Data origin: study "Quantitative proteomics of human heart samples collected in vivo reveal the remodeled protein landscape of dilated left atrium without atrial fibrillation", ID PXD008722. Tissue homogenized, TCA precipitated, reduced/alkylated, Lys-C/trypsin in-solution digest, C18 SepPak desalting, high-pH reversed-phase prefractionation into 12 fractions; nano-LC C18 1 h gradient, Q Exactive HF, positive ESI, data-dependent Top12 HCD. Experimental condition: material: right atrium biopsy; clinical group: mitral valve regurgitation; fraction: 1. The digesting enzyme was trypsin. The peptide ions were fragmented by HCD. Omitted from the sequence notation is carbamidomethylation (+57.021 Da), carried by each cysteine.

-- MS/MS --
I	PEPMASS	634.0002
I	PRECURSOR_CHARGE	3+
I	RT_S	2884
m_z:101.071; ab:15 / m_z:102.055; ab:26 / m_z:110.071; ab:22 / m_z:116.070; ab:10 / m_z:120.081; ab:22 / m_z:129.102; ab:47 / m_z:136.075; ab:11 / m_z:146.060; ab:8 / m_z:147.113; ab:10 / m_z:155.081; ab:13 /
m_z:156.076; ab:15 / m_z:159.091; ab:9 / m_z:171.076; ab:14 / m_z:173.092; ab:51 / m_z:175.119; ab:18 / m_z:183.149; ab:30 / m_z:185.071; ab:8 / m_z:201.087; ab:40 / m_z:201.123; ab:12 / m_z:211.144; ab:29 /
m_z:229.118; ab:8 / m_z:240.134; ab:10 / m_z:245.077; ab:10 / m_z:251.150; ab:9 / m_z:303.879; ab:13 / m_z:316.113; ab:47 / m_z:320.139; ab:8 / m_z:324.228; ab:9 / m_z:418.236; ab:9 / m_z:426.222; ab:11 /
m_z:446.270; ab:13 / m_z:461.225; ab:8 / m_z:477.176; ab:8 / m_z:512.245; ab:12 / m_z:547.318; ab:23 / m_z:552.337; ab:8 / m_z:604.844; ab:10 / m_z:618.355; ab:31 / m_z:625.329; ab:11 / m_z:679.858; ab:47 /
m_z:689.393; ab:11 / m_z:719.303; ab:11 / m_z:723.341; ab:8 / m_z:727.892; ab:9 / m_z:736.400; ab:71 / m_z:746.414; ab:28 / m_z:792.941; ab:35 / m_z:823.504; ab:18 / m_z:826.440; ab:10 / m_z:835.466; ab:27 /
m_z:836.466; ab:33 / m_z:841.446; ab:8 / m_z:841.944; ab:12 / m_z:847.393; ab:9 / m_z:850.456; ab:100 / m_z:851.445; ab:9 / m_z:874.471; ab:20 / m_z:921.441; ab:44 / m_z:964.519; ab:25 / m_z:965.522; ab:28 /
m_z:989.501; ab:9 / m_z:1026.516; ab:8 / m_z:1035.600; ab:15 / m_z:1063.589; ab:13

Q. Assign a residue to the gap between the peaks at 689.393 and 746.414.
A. The two peaks differ by 57.021; this matches glycine (G), residue mass 57.021.

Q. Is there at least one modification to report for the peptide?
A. None.

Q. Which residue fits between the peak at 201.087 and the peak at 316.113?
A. The gap comes to 115.026. The residue that fits is aspartate (D), residue mass 115.027.

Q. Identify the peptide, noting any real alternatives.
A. AEDLLNRVDQGAATALSR, 99%

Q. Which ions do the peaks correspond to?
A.
m/z 101.07: imm. Q
m/z 102.06: imm. E
m/z 173.09: a2
m/z 175.12: y1
m/z 201.09: b2
m/z 201.12: int. LS
m/z 229.12: int. DL
m/z 245.08: int. ED
m/z 316.11: b3
m/z 446.27: y4
m/z 547.32: y5
m/z 618.36: y6
m/z 679.86: y13(2+)
m/z 689.39: y7
m/z 727.89: y14-NH3(2+)
m/z 736.40: y14(2+)
m/z 746.41: y8
m/z 792.94: y15(2+)
m/z 841.45: y16-H2O(2+)
m/z 841.94: y16-NH3(2+)
m/z 850.46: y16(2+)
m/z 874.47: y9
m/z 989.50: y10
m/z 1026.52: b9